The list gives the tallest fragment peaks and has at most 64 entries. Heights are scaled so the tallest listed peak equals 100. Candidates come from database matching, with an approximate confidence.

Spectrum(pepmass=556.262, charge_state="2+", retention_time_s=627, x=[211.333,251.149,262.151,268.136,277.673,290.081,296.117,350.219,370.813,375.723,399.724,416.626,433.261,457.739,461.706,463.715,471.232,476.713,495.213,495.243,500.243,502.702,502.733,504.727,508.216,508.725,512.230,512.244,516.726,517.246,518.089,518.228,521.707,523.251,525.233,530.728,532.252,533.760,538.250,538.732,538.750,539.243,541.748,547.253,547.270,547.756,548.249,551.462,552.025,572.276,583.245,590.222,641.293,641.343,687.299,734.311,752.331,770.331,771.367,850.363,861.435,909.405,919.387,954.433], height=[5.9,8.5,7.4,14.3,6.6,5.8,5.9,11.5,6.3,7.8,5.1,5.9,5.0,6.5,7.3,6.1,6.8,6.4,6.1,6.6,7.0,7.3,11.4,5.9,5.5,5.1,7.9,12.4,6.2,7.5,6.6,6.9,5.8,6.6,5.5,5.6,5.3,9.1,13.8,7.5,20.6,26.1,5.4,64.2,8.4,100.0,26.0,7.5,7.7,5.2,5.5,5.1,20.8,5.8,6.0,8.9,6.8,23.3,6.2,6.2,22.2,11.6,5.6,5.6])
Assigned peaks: 262.151 y(2) +SR, 512.244 y(4) +SY, 641.293 y(5) +E, 770.331 y(6) +E, 463.715 y(7)²⁺ +R, 471.232 b(3) +[Carbamidomethyl]-QRE, 687.299 b(5) +ES, 850.363 b(6) +Y, 495.213 y(4)-NH3, 752.331 y(6)-H2O, 909.405 y(7)-NH3, 583.245 b(4)-NH3, 919.387 b(7)-H2O, 547.253 parent-H2O²⁺, 547.756 parent-NH3²⁺
Candidate: [Carbamidomethyl]-QREESYSR
Est. probability: 85%
Modified residues: carbamidomethylation on the N-terminus; Theoretical neutral mass: 1110.5054 Da; Share of listed intensity explained: 41%; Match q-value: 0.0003; Protein: Splicing factor, proline- and glutamine-rich (SFPQ, P23246); Protein positions: 592-599; Precursor neutral mass: 1110.509 Da; Order taken from the database: S7-R8

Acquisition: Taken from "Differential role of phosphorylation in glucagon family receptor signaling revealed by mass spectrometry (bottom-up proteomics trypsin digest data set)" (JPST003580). Material from Homo sapiens was analysed. Proteins were proteolysed with trypsin.